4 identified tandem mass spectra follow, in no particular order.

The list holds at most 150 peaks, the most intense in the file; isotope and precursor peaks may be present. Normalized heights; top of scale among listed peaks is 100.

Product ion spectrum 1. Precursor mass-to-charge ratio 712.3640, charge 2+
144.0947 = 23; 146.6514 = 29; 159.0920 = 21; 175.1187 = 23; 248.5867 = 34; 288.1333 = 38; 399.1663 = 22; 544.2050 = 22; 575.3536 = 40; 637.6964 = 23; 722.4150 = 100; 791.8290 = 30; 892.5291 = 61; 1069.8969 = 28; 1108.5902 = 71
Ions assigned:
immonium W 159.0920
y1+ 175.1187
a2+ 288.1333
b3-H2O+ 399.1663
y5+ 575.3536
y6+ 722.4150
y8+ 892.5291
y10+ 1108.5902
Potential peptides:
1. EWTDGLFTSVIR - 0.90
Monoisotopic mass: 1422.7143 Da | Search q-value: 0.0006

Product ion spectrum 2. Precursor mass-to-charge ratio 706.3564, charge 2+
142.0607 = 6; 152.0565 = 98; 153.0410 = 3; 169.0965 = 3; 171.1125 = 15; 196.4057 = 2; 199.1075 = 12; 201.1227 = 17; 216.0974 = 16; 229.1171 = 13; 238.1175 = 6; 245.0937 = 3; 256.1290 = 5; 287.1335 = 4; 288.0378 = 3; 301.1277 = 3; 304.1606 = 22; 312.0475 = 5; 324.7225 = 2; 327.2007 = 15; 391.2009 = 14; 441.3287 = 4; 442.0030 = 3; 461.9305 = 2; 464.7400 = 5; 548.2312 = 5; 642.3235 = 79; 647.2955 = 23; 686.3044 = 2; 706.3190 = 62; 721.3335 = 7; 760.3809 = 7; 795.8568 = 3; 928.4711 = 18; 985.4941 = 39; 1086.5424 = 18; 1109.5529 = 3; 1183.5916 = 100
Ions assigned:
internal PA 169.0965
internal PT-CO 171.1125
internal PT 199.1075
a2+ 201.1227
b2+ 229.1171
internal PTG-H2O 238.1175
internal PTG 256.1290
y2-NH3+ 287.1335
y2+ 304.1606
y8++ 464.7400
y4+ 548.2312
y5+ 647.2955
y6+ 760.3809
y8+ 928.4711
y9+ 985.4941
y10+ 1086.5424
y11+ 1183.5916
Potential peptides:
1. VEPTGPAIVEDER - 0.99
Monoisotopic mass: 1410.6991 Da | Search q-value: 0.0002

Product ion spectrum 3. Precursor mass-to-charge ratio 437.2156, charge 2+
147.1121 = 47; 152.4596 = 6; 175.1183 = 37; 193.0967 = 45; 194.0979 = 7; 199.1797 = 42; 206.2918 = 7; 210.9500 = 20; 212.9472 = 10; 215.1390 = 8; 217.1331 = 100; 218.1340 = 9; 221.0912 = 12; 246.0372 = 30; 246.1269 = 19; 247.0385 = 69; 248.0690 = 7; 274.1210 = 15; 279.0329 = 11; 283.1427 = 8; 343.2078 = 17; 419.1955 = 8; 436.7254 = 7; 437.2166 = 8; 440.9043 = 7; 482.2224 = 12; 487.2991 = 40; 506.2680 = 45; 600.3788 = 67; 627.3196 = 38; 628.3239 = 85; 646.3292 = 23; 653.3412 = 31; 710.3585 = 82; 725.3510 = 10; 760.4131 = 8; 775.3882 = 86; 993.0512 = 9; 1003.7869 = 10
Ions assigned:
y1+ 175.1183
a2+ 193.0967
a2+ 13C 194.0979
b2+ 221.0912
y3+ 343.2078
p++ 437.2166
y4+ 506.2680
y5+ 653.3412
y6+ 710.3585
Potential peptides:
1. YGFYAPR - 0.98
Monoisotopic mass: 872.4181 Da | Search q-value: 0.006

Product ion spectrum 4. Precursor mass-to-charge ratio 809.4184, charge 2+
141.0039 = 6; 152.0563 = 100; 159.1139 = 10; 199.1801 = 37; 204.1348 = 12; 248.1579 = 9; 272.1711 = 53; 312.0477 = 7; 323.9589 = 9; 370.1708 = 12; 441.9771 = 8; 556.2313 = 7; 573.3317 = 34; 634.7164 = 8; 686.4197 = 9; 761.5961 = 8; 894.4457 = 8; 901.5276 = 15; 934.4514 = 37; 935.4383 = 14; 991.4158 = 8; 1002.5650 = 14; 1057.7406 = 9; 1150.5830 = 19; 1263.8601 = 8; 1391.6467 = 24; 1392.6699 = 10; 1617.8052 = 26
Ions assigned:
a2+ 199.1801
y2+ 272.1711
y5+ 573.3317
y6+ 686.4197
y8+ 901.5276
y9+ 1002.5650
y12+ 1391.6467
Potential peptides:
1. IIC[Carbamidomethyl]DNTNTISTIPR - 0.90
Monoisotopic mass: 1616.8192 Da | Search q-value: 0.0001

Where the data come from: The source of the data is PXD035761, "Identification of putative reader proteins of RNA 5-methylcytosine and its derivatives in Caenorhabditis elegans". The biological source of the sample is Caenorhabditis elegans. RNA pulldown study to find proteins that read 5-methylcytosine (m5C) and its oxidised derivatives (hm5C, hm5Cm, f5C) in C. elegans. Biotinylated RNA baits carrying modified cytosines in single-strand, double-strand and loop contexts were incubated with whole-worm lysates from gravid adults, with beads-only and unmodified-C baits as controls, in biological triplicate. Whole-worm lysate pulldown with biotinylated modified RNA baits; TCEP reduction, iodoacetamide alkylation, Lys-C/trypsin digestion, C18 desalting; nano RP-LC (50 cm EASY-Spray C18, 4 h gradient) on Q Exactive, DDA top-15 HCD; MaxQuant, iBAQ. Digestion: trypsin. Spectra were acquired on Q Exactive. These are deconvoluted peaks, so an ion of higher charge, the precursor included, can appear at its 1+ m/z.